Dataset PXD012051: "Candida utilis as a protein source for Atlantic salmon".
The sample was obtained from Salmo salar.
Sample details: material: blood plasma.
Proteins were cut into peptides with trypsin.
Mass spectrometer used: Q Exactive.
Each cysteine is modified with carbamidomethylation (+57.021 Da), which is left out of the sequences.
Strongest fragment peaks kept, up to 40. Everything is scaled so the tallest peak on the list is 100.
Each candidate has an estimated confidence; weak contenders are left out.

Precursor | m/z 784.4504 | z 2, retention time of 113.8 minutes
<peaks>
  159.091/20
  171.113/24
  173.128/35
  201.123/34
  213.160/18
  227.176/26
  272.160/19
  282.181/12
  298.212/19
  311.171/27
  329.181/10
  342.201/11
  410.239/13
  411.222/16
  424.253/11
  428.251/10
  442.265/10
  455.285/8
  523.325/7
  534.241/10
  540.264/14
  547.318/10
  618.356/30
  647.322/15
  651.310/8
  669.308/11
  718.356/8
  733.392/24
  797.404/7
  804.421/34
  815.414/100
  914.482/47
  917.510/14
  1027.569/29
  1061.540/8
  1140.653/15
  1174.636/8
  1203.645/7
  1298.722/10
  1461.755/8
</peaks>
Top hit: GIVSALIVPALEEEK [firm]
Modified residues: none; Chemical formula: C71H122N16O23; Calculated mass: 1566.8869 Da; Share of listed intensity explained: 52%; Source protein: Apolipoprotein B-100 (LOC106571178, A0A1S3M854); Measured neutral mass: 1566.886 Da; Residues the ladder does not order: G1-I2, S4-A5, E12-K15
Fragment matches:
<peaks>
  159.091/20 (?)
  171.113/24 (b2)
  173.128/35 (?)
  201.123/34 (?)
  213.160/18 (?)
  227.176/26 (?)
  272.160/19 (internal-SAL)
  282.181/12 (internal-PAL)
  298.212/19 (internal-ALI)
  311.171/27 (?)
  329.181/10 (?)
  342.201/11 (?)
  410.239/13 (b5-H2O)
  411.222/16 (internal-PALE)
  424.253/11 (?)
  428.251/10 (b5)
  442.265/10 (?)
  455.285/8 (?)
  523.325/7 (b6-H2O)
  534.241/10 (y4)
  540.264/14 (internal-PALEE)
  547.318/10 (?)
  618.356/30 (?)
  647.322/15 (y5)
  651.310/8 (?)
  669.308/11 (internal-PALEEE)
  718.356/8 (y6)
  733.392/24 (?)
  797.404/7 (y7-H2O)
  804.421/34 (?)
  815.414/100 (y7)
  914.482/47 (y8)
  917.510/14 (?)
  1027.569/29 (y9)
  1061.540/8 (?)
  1140.653/15 (y10)
  1174.636/8 (?)
  1203.645/7 (?)
  1298.722/10 (y12)
  1461.755/8 (?)
</peaks>